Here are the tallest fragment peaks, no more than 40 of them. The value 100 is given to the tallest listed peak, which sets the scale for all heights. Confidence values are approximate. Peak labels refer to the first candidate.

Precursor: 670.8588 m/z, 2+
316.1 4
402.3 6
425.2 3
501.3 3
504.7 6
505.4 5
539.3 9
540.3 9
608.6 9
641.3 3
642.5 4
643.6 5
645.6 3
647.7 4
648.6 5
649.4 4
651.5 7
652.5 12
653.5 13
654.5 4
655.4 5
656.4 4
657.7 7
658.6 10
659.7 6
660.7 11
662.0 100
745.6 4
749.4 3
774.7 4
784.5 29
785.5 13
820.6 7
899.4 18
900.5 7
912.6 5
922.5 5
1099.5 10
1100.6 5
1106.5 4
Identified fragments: 402.3 y4, 501.3 y5, 784.5 y7, 899.4 y8, 1099.5 y10, 425.2 b4-NH3, 539.3 b5-H2O, 540.3 b5-NH3, 922.5 b8-NH3, 1106.5 b10-NH3, 662.0 precursor-H2O^2, 785.5 y7 isotope, 900.5 y8 isotope, 1100.6 y10 isotope
Top candidate: QLGE(+14.02)DPWVAIAK
Conf.: fairly confident, 85%
Modified residues: methylation on E4
Chemical formula: C62H97N15O18
Theoretical neutral mass: 1339.7136 Da
Explained intensity: 60%
Neutral mass: 1339.703 Da

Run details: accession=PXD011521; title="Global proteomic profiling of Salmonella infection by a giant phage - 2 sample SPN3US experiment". Cleaved with trypsin. Instrument of acquisition: LTQ Orbitrap Velos. Fragment tolerance: 0.5 m/z.